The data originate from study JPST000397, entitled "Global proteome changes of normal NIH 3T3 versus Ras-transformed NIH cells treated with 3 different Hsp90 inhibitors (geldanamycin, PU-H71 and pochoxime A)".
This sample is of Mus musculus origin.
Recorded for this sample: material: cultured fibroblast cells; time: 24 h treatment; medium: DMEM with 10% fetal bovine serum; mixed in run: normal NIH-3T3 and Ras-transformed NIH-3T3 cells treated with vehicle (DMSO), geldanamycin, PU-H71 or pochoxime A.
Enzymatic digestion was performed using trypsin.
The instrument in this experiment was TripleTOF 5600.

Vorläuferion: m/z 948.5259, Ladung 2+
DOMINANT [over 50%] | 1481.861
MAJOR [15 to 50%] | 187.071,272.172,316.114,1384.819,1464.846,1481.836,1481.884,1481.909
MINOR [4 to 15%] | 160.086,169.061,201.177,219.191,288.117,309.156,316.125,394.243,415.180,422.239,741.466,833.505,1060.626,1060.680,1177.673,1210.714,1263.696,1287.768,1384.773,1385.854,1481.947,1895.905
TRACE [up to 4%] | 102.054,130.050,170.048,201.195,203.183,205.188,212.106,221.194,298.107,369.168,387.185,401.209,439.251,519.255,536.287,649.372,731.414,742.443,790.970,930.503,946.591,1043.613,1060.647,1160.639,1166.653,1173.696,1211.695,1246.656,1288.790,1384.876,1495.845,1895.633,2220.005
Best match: [Acetyl]-SGEVPPNINIK[iTRAQ8plex]EPR [0.99]
PTMs: acetylation on the N-terminus and an iTRAQ 8-plex tag on K11
Elemental formula: C76[13C]7H138N23[15N]O26
Cleavages seen: 11 of 13
Source protein: Sideroflexin-1 (Sfxn1, Q99JR1)
Residues: 2-15
Observed mass: 1895.037 Da
Order not fixed by the main ion series: N7-I8, P13-R14
Fragment assignments:
m/z 102.054: a1
m/z 130.050: b1
m/z 169.061: b2-H2O
m/z 187.071: b2
m/z 272.172: y2
m/z 288.117: a3
m/z 298.107: b3-H2O
m/z 309.156: PPN internal
m/z 316.114: b3
m/z 387.185: a4
m/z 401.209: y3
m/z 415.180: b4
m/z 422.239: PPNI internal
m/z 790.970: y11^2
m/z 833.505: y4
m/z 946.591: y5
m/z 1043.613: y6-NH3
m/z 1060.647: y6
m/z 1287.768: y8
m/z 1384.819: y9
m/z 1464.846: y10-NH3
m/z 1481.884: y10
m/z 1495.845: b11